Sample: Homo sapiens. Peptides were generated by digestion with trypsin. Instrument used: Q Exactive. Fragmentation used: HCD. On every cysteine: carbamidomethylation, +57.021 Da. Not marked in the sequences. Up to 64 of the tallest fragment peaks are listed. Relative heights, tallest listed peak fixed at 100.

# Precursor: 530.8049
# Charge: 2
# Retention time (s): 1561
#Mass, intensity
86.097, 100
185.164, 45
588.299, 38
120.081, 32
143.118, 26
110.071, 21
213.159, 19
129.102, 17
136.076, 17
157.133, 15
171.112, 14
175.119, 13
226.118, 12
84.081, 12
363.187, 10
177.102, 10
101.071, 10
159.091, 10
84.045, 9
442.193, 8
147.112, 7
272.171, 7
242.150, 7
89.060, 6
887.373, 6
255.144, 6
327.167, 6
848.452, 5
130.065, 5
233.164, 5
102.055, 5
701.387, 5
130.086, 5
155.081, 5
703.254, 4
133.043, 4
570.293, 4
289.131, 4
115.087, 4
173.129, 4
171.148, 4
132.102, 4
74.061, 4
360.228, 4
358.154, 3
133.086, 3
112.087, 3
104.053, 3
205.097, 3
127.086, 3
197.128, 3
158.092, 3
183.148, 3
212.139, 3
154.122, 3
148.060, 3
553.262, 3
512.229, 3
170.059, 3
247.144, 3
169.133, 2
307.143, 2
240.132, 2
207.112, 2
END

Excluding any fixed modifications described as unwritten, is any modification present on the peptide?
Negative.

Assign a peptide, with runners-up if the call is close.
  IVFLPQTDK (almost certain)

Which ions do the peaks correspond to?
imm T 74.061; imm Q-NH3 84.045; imm K-NH3 84.081; imm L/I 86.097; imm Q 101.071; imm F 120.081; y1-H2O 129.102; y1-NH3 130.086; y1 147.112; a2 185.164; b2 213.159; internal PQ 226.118; internal VF 247.144; internal PQT 327.167; b3 360.228; y3 363.187; internal PQTD 442.193; y5-H2O 570.293; y5 588.299; y6 701.387; y7 848.452

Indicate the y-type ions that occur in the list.
y1, y3, y5, y6 and y7.